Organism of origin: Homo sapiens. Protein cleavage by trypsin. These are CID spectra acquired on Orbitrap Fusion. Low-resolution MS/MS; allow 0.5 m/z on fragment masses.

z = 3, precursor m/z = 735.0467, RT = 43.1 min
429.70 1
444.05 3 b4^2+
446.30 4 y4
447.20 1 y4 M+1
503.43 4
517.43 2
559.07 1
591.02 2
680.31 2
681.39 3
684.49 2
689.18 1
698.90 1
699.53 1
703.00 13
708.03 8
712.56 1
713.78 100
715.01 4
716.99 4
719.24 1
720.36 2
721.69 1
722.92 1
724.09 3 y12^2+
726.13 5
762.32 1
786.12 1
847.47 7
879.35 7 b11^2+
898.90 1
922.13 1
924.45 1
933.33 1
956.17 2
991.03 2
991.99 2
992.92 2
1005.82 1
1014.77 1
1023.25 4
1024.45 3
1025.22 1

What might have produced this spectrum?
(+229.16)-IK(+229.16)GEFM(+15.99)TC(+57.02)SNDATVR
Certainty: 0.99
Competing matches: nothing close

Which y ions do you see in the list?
y4 and y12.

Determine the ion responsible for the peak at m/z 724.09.
m/z 724.09: y12^2+, the last 12 residues (EFMTCSNDATVR), charge 2+.